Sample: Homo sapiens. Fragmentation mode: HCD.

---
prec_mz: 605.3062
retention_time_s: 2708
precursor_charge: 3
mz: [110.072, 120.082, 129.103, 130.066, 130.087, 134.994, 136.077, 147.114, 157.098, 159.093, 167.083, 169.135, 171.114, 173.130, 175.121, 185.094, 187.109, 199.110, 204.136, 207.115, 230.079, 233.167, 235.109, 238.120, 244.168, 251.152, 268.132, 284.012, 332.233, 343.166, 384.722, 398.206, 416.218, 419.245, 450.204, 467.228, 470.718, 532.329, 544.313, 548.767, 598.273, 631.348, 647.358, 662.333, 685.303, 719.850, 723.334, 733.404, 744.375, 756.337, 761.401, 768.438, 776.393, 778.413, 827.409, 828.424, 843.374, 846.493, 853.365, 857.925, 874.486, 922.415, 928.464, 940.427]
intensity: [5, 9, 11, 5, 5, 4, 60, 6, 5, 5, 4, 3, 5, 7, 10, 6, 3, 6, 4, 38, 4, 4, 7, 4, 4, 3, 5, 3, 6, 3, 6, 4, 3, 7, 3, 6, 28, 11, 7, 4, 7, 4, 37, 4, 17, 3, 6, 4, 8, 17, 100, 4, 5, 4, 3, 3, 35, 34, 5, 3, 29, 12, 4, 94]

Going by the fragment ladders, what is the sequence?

The precursor appears at m/z 605.3062 with charge 3+; its neutral mass is 1812.897 Da.

y series from the C-terminal end, starting value H2O + H+ (19.018):
y1 175.121: +156.103 = R
y3 467.228: +292.107 = perhaps E + Y (order unknown)
y4 598.273: +131.045 = M
y5 685.303: +87.030 = S
y6 756.337: +71.034 = A
y7 843.374: +87.037 = S
y8 940.427: +97.053 = P
How far from the last y ion to MH+? 873.48 = a gap, not read here

b ladder, read from the N-terminal end, beginning with a proton (1.007):
b? 419.245: +418.238 = a gap, not read here
b? 532.329: +113.084 = L/I
b? 647.358: +115.029 = D
b? 761.401: +114.043 = N
b? 874.486: +113.085 = L/I

So far the sequence reads [gap 418.238]LDNLPSASM[gap 292.107]R, with masses in place of the unread parts. Any L could be I.

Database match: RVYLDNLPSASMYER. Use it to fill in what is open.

- RVY: calculated 418.233, observed 418.238
- YE: calculated 292.106, observed 292.107
The whole peptide comes to 1812.883 Da, against 1812.897 measured.

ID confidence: very strong, 99%
Identified fragments: 761.401: b6; 940.427: y8; 136.077: Imm-Y; 647.358: b5; 843.374: y7; 846.493: a7; 874.486: b7; 470.718: y8++; 685.303: y5; 756.337: y6; 922.415: y8-H2O; 532.329: b4; 175.121: y1; 120.082: b2-NH3++; 744.375: b6-NH3; 598.273: y4; 419.245: b3; 467.228: y3; 185.094: PS internal; 157.098: PS-CO internal; 230.079: DN internal; 733.404: a6; 167.083: PS-H2O internal; 450.204: y3-NH3; 343.166: LDN internal